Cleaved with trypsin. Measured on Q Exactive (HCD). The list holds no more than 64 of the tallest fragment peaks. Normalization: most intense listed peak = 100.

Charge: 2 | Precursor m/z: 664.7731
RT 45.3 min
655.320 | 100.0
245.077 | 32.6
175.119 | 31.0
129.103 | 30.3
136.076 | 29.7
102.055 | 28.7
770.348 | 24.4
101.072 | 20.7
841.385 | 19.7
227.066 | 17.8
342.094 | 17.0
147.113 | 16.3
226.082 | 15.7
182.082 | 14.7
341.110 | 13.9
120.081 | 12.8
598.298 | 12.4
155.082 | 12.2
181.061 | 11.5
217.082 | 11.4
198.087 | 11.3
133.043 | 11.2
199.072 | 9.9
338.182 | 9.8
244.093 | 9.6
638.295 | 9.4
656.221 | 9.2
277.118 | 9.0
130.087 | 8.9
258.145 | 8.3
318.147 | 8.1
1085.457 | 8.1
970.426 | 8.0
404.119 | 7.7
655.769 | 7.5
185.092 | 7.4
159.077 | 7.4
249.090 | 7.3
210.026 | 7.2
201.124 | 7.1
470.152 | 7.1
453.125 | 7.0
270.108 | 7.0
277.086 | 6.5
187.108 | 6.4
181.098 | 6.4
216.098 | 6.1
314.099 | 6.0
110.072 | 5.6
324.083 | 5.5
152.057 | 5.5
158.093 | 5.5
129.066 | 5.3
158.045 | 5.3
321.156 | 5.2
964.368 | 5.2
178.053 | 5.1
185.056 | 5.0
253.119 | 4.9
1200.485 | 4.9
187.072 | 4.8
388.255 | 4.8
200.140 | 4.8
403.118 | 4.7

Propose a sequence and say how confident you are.
QDDEADGPYYR
P(correct): 0.99

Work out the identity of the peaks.
175.12,y1 +R
338.18,y2 +Y
598.30,y4 +PY
655.32,y5 +G
770.35,y6 +D
841.39,y7 +A
970.43,y8 +E
1085.46,y9 +D
1200.49,y10 +D
244.09,b2 +QD
158.09,y1-NH3
321.16,y2-NH3
638.30,y5-NH3
226.08,b2-H2O
227.07,b2-NH3
341.11,b3-H2O
342.09,b3-NH3
470.15,b4-H2O
656.22,b6-H2O
101.07,a1
216.10,a2
655.77,p-H2O^2
155.08,int GP
159.08,int AD-CO
187.07,int AD
217.08,int DE-CO
245.08,int DE
270.11,int DGP
318.15,int GPY
102.06,immonium E
136.08,immonium Y